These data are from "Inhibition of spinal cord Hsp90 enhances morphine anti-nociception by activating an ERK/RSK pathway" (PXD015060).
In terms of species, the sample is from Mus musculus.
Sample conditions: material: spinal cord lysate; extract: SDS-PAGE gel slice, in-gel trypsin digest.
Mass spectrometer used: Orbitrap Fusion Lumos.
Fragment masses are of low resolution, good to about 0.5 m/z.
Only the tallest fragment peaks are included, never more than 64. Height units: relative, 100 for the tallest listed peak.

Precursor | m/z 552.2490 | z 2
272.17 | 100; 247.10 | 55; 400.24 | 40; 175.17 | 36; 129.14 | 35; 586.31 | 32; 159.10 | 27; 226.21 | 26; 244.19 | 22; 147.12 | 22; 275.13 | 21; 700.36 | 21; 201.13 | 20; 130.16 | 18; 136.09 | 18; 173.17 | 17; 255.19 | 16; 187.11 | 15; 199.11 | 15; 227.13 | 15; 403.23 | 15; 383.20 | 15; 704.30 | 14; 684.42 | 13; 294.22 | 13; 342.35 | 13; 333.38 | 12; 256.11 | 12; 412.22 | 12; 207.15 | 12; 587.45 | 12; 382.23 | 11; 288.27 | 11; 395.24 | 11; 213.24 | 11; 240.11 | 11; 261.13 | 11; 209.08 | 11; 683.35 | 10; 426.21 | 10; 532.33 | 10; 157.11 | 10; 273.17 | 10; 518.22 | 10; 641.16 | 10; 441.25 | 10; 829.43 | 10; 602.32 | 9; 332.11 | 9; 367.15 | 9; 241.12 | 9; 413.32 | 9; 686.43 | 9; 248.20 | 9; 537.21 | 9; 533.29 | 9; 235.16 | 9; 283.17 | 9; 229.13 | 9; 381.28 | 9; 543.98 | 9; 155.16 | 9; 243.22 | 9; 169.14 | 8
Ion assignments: 175.17 = y1 +R, 272.17 = y2 +P, 400.24 = y3 +Q, 586.31 = y4 +W, 700.36 = y5 +N, 829.43 = y6 +E, 275.13 = b2 +[-17.0265]-QY, 518.22 = b4 +EN, 704.30 = b5 +W, 157.11 = y1-18, 255.19 = y2-17, 382.23 = y3-18, 383.20 = y3-17, 683.35 = y5-17, 247.10 = a2, 136.09 = imm Y, 159.10 = imm W, 587.45 = y4+i
Best hit: [-17.0265]-QYENWQPR (prob. 99%)
Molecular formula: C50H66N14O15
Intensity explained: 44%
Protein match: Regulatory-associated protein of mTOR (Rptor, Q8K4Q0)
Neutral mass: 1102.483 Da